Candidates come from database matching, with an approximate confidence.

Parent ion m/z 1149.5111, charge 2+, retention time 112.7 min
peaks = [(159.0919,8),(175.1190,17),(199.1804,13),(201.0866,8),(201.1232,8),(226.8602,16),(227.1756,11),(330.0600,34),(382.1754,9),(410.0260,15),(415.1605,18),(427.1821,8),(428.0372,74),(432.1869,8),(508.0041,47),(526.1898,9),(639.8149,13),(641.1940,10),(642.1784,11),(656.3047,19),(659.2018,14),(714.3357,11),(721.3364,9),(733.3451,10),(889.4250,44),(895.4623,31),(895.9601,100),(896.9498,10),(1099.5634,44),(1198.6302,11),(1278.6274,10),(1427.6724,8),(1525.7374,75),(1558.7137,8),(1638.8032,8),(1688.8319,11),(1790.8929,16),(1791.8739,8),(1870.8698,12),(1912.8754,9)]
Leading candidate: AEGQPDAAMEDGDALIFMNFR [90%]
Modified residues: none
Calculated monoisotopic mass: 2297.0093 Da
Precursor error: -0.7 ppm
Intensity explained: 8%
Backbone bonds with an ion: 6 of 20
Source protein: 2,3-bisphosphoglycerate-independent phosphoglycerate mutase (gpmI, Q8XDE9)
Protein positions: 243-263
Protein's organism: Escherichia coli
Measured neutral mass: 2297.008 Da
Order taken from the database: A1-E2, G3-Q4, P5-A8, E10-I16, F17-F20
Assignments: {"y1": 175.1190, "y5": 714.3357, "y17": 1912.8754, "y12": 1427.6724, "b2": 201.0866, "y13": 1558.7137}

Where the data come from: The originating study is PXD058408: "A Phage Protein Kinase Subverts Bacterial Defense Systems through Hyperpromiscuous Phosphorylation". In terms of species, the sample is from Escherichia coli. Recorded for this sample: material: cells. The digest was prepared with trypsin. Fragmentation = HCD.